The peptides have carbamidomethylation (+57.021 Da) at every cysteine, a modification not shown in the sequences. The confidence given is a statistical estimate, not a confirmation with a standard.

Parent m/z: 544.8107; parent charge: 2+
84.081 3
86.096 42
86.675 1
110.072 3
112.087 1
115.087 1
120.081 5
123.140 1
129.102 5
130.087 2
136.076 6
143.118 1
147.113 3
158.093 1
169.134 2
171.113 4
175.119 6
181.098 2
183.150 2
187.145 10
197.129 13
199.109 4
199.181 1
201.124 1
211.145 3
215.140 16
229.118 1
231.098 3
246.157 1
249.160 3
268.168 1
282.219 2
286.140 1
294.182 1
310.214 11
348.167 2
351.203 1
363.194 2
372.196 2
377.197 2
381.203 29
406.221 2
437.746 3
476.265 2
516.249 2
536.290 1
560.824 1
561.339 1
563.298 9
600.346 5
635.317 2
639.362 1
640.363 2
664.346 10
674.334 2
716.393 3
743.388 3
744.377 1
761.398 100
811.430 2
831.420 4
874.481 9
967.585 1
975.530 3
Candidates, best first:
#1 LTIPTSVMAR (confidence 0.99)
Formula: C47H85N13O14S; Calculated mass: 1087.6060 Da; Bond coverage: 9 of 9; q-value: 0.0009; Measured neutral mass: 1087.607 Da; Specificity: one end was not made by the enzyme; Residues the ladder does not order: none
Peak assignments:
* 86.096 = Imm-L/I
* 112.087 = Imm-R-NH3
* 158.093 = y_1-NH3
* 171.113 = internal-PT-CO
* 175.119 = y_1
* 181.098 = internal-PT-H2O
* 183.150 = internal-IP-CO
* 187.145 = a_2
* 197.129 = b_2-H2O
* 199.109 = internal-PT
* 211.145 = internal-IP
* 215.140 = b_2
* 246.157 = y_2
* 286.140 = internal-PTS
* 310.214 = b_3-H2O
* 372.196 = y_7-H2O²⁺
* 377.197 = y_3
* 381.203 = y_7²⁺
* 437.746 = y_8²⁺
* 476.265 = y_4
* 516.249 = internal-PTSVM
* 563.298 = y_5
* 664.346 = y_6
* 743.388 = y_7-H2O
* 744.377 = y_7-NH3
* 761.398 = y_7
* 874.481 = y_8
* 975.530 = y_9

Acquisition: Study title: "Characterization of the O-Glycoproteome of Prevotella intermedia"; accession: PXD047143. The sample is from Prevotella intermedia ATCC 25611 = DSM 20706. Conditions of this sample: strain: ATCC 25611. Peptides were produced with trypsin as the protease. Which instrument? Orbitrap Fusion Lumos.